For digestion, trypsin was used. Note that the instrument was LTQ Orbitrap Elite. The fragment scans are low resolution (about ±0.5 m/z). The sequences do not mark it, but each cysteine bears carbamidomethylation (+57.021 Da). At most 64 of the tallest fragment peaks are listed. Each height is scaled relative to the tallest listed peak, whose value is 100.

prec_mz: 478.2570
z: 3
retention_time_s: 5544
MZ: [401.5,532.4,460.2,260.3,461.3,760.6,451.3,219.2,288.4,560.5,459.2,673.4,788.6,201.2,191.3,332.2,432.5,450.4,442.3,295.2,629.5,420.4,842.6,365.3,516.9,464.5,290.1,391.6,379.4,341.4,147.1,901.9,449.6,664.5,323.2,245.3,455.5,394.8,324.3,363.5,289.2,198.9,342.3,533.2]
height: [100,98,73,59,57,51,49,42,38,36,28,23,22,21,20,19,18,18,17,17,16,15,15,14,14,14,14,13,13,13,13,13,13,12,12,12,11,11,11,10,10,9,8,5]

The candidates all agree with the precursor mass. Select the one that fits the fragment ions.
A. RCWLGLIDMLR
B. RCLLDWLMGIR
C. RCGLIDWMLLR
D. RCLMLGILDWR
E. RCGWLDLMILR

E, that is, RCGWLDLMILR. Matched b and y ions stand at 6 for A, 3 for B, 8 for C, 2 for D and 14 for E.

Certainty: 0.99
Annotation:
- y2, 288.4
- b6²⁺, 394.8
- y3, 401.5
- b7²⁺, 451.3
- b8²⁺, 516.9
- y4, 532.4
- b4, 560.5
- b5, 673.4
- y6, 760.6
- b6, 788.6